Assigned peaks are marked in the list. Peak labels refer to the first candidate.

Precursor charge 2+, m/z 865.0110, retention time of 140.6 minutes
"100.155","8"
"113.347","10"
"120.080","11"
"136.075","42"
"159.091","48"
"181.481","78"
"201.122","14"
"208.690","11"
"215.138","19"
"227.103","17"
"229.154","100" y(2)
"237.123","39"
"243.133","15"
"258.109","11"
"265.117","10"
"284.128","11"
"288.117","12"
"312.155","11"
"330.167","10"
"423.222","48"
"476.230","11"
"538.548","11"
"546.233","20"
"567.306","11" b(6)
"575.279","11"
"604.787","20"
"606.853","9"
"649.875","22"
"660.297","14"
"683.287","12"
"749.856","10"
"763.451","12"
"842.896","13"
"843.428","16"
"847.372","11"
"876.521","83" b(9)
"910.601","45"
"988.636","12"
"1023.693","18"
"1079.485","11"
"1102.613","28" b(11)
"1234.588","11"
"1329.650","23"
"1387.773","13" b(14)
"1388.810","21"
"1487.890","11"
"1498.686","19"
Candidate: TPLPSAPVLPELTAIPL
Confidence: likely, 70%
Observed mass: 1728.007 Da

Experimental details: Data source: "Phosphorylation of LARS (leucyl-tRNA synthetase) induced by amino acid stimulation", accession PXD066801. Taxon: Homo sapiens. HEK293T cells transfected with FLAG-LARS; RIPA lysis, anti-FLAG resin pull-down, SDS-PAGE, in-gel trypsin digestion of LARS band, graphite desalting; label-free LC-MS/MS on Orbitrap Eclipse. The sample: strain: HEK293T; material: cells; genotype: overexpression of FLAG-tagged LARS; extract: anti-FLAG affinity purification, in-gel digest of LARS band. The enzyme used for digestion was trypsin. The peptides were measured on Orbitrap Eclipse.